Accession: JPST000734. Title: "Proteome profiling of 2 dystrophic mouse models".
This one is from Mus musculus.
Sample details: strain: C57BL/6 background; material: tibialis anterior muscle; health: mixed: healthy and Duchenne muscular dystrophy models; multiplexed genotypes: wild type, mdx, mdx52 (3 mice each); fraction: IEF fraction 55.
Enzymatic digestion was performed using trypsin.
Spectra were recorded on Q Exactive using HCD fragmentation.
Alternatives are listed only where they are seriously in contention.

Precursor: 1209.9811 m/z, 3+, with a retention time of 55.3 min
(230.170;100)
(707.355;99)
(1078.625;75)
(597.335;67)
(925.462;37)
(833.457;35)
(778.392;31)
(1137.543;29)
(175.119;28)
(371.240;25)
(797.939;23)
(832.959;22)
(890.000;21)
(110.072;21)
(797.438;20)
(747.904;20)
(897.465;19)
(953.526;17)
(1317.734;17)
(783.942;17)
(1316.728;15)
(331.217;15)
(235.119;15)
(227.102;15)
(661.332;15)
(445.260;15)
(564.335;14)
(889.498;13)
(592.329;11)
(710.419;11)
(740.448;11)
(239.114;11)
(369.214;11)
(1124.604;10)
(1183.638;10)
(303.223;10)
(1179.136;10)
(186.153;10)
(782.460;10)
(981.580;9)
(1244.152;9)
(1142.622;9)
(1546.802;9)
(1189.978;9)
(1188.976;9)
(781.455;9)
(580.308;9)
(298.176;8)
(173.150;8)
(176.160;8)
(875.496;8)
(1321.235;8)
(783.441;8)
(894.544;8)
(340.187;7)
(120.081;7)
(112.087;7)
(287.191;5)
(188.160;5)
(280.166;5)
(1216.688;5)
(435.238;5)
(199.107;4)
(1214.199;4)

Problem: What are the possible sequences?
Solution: [TMT6plex]-TNFDAFPDK[TMT6plex]VAIQLNDTHPSLAIPELM[Oxidation]R
Conf.: near certain
Competing matches: nothing close

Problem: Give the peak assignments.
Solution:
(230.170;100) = tag ion
(707.355;99) = b4
(1078.625;75) = y10-CH4SO
(597.335;67) = y5-CH4SO
(925.462;37) = b6
(833.457;35) = b11^2 isotope
(778.392;31) = b5
(1137.543;29) = b8
(175.119;28) = y1
(371.240;25) = y3-CH4SO
(797.939;23) = b10^2 isotope
(832.959;22) = b11^2
(890.000;21) = b12^2 isotope
(110.072;21) = imm H
(797.438;20) = b10^2
(747.904;20) = b9^2
(897.465;19) = a6
(953.526;17) = b13^2
(1317.734;17) = y12-CH4SO isotope
(783.942;17) = none
(1316.728;15) = y12-CH4SO
(331.217;15) = b1
(235.119;15) = none
(227.102;15) = none
(661.332;15) = y5
(445.260;15) = b2
(564.335;14) = a3
(889.498;13) = b12^2
(592.329;11) = b3
(710.419;11) = y6-CH4SO
(740.448;11) = PDK[TMT6plex]VA internal
(239.114;11) = none
(369.214;11) = PSLA internal
(1124.604;10) = b16^2
(1183.638;10) = none
(303.223;10) = a1
(1179.136;10) = none
(186.153;10) = none
(782.460;10) = none
(981.580;9) = none
(1244.152;9) = none
(1142.622;9) = y10
(1546.802;9) = none
(1189.978;9) = none
(1188.976;9) = none
(781.455;9) = y7-CH4SO
(580.308;9) = none
(298.176;8) = PSL internal
(173.150;8) = none
(176.160;8) = none
(875.496;8) = none
(1321.235;8) = none
(783.441;8) = none
(894.544;8) = y8-CH4SO
(340.187;7) = IPE internal
(120.081;7) = imm F
(112.087;7) = imm R-NH3
(287.191;5) = none
(188.160;5) = none
(280.166;5) = PSL-H2O internal
(1216.688;5) = none
(435.238;5) = y3
(199.107;4) = none
(1214.199;4) = none

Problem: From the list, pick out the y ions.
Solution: y1, y3, y5 and y10.

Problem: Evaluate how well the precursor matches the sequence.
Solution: Theory gives m/z 1209.9797; the error is then +1.2 ppm.

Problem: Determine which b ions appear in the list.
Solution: b1, b2, b3, b4, b5, b6, b8, b9, b10, b11, b12, b13 and b16.